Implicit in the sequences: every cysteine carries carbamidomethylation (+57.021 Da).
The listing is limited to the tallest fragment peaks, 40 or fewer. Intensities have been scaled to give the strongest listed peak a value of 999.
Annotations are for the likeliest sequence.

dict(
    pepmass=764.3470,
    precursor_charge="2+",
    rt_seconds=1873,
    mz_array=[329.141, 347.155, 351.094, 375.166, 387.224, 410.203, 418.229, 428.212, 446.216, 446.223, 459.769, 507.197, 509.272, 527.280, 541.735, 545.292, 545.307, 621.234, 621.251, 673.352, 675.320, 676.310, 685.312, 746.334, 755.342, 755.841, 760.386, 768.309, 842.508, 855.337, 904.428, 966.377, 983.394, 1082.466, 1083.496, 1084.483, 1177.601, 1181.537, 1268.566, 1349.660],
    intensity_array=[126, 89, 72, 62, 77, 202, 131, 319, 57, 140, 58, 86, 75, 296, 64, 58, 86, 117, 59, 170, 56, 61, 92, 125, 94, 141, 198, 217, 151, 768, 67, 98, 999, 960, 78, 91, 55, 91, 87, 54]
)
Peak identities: 351.094 y3 +GDC; 507.197 y4 +R; 621.234 y5 +N; 768.309 y6 +F; 855.337 y7 +S; 983.394 y8 +Q; 1082.466 y9 +V; 541.735 y9++; 1181.537 y10 +V; 1268.566 y11 +S; 685.312 y12++ +T; 347.155 b4; 446.223 b5 +V; 545.292 b6 +V; 673.352 b7 +Q; 760.386 b8 +S; 1177.601 b11 +FNR; 1349.660 b13 +GD; 675.320 b13++; 966.377 y8-NH3; 676.310 y12-H2O++; 329.141 b4-H2O; 428.212 b5-H2O; 527.280 b6-H2O; 418.229 a5; 755.342 parent-H2O++; 755.841 parent-NH3++; 387.224 int. TSVV
Suggested sequence: GTTSVVQSFNRGDC, 99%
Formula: C61H98N20O24S
Calculated monoisotopic mass: 1526.6784 Da
Error: +0.7 ppm
Share of listed intensity explained: 84%
Specificity: one end was not made by the enzyme

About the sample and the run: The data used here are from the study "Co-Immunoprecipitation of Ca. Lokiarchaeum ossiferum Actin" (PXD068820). Sample origin: Candidatus Lokiarchaeum ossiferum. Recorded for this sample: material: formaldehyde-crosslinked cell lysate; treatment: anti-Lokiactin antibody pull-down; extract: immunoprecipitation, on-bead digest. Digest: trypsin. The peptides were measured on timsTOF HT.